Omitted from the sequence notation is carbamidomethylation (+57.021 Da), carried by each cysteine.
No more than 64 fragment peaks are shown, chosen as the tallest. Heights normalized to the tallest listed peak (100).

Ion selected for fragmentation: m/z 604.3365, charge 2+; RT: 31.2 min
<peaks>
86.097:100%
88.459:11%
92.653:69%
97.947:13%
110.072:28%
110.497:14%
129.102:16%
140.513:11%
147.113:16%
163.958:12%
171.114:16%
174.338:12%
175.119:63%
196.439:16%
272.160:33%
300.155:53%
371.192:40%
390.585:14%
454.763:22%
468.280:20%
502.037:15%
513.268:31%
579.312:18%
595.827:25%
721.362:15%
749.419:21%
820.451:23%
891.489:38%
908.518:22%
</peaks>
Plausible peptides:
* [Acetyl]-SGIAAAVQHRR	0.99
Precursor error: +0.2 ppm | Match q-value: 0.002
Annotated peaks: 86.097 is immonium L/I, 175.119 is y1, 300.155 is b3, 371.192 is b4, 891.489 is y8-NH3, 272.160 is a3, 513.268 is b6, 110.072 is immonium H, 595.827 is precursor-NH3^2, 820.451 is y7-NH3, 454.763 is y8^2, 908.518 is y8, 749.419 is y6-NH3, 468.280 is y3, 579.312 is y4-NH3, 171.114 is internal GI

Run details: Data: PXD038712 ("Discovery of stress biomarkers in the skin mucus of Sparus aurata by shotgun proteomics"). The sample was sourced from Sparus aurata. Recorded for this sample: material: skin mucus; treatment: hypoxia. The proteins had been digested by trypsin. Measurements were performed with Q Exactive as the instrument.